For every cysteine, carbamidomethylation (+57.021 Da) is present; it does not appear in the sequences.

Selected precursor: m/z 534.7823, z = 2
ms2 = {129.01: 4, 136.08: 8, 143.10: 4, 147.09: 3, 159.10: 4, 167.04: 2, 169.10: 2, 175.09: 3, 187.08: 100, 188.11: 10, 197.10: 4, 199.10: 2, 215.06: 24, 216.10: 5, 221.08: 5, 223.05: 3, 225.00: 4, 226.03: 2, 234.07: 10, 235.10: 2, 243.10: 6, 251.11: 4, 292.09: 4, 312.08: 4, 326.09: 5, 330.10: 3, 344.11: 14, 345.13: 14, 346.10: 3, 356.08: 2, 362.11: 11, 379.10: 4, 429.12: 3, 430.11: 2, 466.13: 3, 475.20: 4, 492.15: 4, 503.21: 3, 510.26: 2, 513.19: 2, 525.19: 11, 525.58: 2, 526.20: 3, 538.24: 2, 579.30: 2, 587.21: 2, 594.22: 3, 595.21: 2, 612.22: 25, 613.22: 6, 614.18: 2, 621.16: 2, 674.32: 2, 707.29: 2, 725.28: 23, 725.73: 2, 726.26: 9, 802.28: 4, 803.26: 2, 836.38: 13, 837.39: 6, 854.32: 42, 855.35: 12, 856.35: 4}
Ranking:
1. TLELSYQSK (very strong, 99%)
Formula: C47H77N11O17 | Precursor error: +0.1 ppm | Explained intensity: 69% | Cleavages seen: 7 of 8 | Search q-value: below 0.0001 | Source protein: Threonine synthase (Tery_0140, Q11A39) | Species: Trichodesmium erythraeum | Neutral mass: 1067.550 Da | Order not fixed by the main ion series: T1-L2
Peak identities:
147.09,y1
234.07,y2
362.11,y3
525.19,y4
612.22,y5
725.28,y6
854.32,y7
215.06,b2
344.11,b3
129.01,y1-H2O
345.13,y3-NH3
594.22,y5-H2O
836.38,y7-H2O
197.10,b2-H2O
326.09,b3-H2O
187.08,a2
136.08,imm(Y)
613.22,y5 isotope
855.35,y7 isotope

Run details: Organism(s): Trichodesmium erythraeum IMS101. The sample: strain: IMS101. Proteolysis: trypsin. The instrument in this experiment was Orbitrap Fusion. Expect fragment mass errors of up to 0.5 m/z.